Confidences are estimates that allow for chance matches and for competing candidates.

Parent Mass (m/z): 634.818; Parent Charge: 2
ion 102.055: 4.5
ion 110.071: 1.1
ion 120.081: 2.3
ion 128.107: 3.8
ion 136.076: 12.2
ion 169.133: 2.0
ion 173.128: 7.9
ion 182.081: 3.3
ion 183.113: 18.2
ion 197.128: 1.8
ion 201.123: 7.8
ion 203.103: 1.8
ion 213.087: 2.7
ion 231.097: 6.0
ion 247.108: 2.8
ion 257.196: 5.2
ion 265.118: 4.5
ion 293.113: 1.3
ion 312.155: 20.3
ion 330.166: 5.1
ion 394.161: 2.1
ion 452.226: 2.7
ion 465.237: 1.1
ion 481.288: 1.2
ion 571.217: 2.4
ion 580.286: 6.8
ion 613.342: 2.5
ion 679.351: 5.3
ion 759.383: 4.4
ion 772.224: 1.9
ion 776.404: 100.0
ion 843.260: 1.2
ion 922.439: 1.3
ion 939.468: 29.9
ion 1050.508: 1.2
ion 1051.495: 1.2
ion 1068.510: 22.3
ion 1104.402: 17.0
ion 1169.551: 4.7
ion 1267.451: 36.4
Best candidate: VTEYPVQRNY - 99%
Modifications: none; Chemical formula: C57H85N15O18; Share of listed intensity explained: 78%; Protein match: Myosin phosphatase Rho-interacting protein (MPRIP, Q6WCQ1); Residues whose order the peaks leave open: R8-N9
Matched peaks: 102.055 (imm. E), 136.076 (imm. Y), 169.133 (internal PV-CO), 173.128 (a2), 182.081 (y1), 183.113 (b2-H2O), 197.128 (internal PV), 201.123 (b2), 203.103 (internal TE-CO), 213.087 (internal TE-H2O), 231.097 (internal TE), 265.118 (internal EY-CO), 293.113 (internal EY), 312.155 (b3-H2O), 330.166 (b3), 394.161 (internal TEY), 452.226 (y3), 481.288 (internal PVQR), 580.286 (y4), 679.351 (y5), 759.383 (y6-NH3), 776.404 (y6), 922.439 (y7-NH3), 939.468 (y7), 1050.508 (y8-H2O), 1051.495 (y8-NH3), 1068.510 (y8), 1169.551 (y9)

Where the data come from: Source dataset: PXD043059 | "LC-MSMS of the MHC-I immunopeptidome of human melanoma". The biological source of the sample is Homo sapiens. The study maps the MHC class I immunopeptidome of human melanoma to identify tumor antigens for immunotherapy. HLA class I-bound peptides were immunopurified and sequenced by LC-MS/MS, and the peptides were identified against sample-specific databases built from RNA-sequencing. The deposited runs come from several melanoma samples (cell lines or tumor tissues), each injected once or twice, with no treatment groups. Sample details: extract: MHC class I immunoprecipitated peptides. No protease digestion was performed before the peptides were measured. Measured on orbitrap.